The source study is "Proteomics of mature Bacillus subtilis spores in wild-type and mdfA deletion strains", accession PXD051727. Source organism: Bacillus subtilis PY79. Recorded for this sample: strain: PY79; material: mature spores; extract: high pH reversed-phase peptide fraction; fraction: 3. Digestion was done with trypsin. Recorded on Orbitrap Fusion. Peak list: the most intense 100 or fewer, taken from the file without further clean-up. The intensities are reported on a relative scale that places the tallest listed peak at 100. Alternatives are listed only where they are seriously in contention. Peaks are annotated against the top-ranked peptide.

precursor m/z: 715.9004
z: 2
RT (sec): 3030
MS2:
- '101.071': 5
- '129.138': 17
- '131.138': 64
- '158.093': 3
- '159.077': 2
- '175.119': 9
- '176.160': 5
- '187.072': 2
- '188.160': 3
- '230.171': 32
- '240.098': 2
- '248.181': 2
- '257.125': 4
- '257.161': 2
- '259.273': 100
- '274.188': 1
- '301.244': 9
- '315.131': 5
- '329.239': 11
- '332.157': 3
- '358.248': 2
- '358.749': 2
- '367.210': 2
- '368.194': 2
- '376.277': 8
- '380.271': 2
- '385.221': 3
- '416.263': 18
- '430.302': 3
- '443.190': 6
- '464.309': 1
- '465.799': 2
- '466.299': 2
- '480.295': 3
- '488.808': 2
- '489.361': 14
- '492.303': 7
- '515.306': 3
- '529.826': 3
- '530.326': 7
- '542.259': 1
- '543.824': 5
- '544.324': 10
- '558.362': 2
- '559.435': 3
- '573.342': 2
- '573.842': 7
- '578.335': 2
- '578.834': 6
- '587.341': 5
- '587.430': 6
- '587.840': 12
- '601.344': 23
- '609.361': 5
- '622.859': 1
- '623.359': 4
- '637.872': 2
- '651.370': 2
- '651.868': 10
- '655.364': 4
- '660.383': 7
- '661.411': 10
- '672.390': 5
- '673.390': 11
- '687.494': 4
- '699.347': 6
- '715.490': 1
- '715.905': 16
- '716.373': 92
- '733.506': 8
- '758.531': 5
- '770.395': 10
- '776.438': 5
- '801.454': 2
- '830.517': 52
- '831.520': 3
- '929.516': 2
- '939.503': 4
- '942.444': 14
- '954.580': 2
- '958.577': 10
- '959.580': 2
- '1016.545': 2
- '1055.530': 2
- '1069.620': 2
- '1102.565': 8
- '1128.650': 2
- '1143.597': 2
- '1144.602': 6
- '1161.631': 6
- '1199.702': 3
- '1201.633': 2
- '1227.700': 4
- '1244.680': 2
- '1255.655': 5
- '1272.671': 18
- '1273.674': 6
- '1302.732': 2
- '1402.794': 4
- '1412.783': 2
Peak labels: y1 = 376.277, y2 = 489.361, y4 = 661.411, y5 = 776.438, y6 = 939.503, y7 = 1102.565, b1 = 329.239, b2 = 492.303, b3 = 655.364, b4 = 770.395, b6 = 942.444, b7 = 1055.530, a1 = 301.244, a2 = 464.309, p++ = 715.905, tag ion = 230.171, reporter ion = 129.138, reporter ion = 131.138
Interpretation: (tmt)-VYYN(deam)GDIK(tmt) (99%)
Formula: C61[13C]8H105N11[15N]2O19; Precursor error: +0.3 ppm; Share of listed intensity explained: 28%; Backbone bonds with an ion: 6 of 7; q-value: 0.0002; Taxon: Bacillus subtilis; Neutral mass: 1429.786 Da